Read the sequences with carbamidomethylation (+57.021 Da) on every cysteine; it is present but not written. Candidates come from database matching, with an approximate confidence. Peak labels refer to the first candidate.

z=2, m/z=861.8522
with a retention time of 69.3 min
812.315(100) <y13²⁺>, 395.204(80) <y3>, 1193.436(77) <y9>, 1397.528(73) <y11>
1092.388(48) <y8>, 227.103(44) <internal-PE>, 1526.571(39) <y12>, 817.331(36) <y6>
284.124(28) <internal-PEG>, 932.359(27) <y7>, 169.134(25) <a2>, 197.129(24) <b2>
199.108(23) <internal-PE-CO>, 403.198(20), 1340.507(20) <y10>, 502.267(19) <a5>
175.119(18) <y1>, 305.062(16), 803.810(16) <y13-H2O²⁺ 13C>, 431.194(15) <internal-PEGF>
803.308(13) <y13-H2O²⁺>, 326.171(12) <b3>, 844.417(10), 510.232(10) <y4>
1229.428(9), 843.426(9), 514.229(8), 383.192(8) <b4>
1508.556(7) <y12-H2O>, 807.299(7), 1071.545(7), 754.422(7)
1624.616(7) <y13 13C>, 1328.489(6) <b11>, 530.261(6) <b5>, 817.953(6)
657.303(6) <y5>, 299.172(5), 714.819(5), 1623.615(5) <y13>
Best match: VPEGFTCDCFDGYR, confident, 99%
Modifications: only the fixed ones
Molecular formula: C74H103N19O25S2
Precursor mass error: +4.9 ppm
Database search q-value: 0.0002
Species: Mus musculus
Precursor neutral mass: 1721.690 Da
Stretches of unproven order: G12-Y13

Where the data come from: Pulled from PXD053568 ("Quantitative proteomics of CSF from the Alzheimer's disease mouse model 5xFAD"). The sample was prepared from Mus musculus. The digesting enzyme was trypsin. Instrument: Q Exactive HF (fragmentation by HCD).